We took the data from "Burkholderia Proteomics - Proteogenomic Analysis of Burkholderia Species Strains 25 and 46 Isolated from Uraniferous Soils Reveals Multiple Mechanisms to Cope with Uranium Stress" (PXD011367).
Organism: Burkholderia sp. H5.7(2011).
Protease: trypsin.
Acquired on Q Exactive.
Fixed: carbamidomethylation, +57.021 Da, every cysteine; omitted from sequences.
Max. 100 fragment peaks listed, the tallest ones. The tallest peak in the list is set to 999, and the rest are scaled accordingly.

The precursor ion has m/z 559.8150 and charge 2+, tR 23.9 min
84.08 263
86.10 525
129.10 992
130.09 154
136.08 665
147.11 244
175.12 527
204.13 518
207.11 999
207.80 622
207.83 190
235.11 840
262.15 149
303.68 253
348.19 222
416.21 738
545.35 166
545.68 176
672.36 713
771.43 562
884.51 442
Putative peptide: AYLVKQPDGK
How sure: very high, 99%
PTMs: none | Formula: C51H83N13O15 | Error: +2.0 ppm | Intensity explained: 79% | Cleavages seen: 6 of 9 | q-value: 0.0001 | Order not fixed by the main ion series: A1-Y2, K5-Q6, P7-D8
Annotated peaks:
| m/z | ion |
|---|---|
| 84.08 | K-NH3 immonium |
| 86.10 | L/I immonium |
| 129.10 | y1-H2O |
| 130.09 | y1-NH3 |
| 136.08 | Y immonium |
| 147.11 | y1 |
| 204.13 | y2 |
| 207.11 | a2 |
| 235.11 | b2 |
| 348.19 | b3 |
| 416.21 | y4 |
| 672.36 | y6 |
| 771.43 | y7 |
| 884.51 | y8 |